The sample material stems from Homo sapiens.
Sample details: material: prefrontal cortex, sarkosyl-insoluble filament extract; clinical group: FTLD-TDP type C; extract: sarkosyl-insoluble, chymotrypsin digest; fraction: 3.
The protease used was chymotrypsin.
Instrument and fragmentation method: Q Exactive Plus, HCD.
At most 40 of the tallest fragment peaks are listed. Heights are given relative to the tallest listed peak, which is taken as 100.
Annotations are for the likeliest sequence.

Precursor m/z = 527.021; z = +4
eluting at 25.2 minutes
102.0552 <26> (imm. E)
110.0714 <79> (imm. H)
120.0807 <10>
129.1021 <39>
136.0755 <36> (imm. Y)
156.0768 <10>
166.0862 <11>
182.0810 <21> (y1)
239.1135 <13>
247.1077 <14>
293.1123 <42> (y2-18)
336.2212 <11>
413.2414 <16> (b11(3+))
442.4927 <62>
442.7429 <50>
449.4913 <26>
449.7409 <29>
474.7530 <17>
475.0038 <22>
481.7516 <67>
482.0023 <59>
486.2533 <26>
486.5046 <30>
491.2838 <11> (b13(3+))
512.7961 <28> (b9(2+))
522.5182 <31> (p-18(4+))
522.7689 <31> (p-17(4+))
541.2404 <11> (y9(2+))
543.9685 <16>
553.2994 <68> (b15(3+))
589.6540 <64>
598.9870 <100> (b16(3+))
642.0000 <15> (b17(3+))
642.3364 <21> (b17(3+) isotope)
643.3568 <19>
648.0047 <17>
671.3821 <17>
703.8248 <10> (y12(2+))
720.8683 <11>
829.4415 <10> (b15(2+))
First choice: RRTVSVPVEGRPHGEHEY, strong
Elemental formula: C90H141N31O28; Bonds covered: 7 of 17; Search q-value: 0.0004; Observed mass: 2104.055 Da; Order not fixed by the main ion series: R1-V6, P7-E9, G10-R11, P12-H13, G14-E15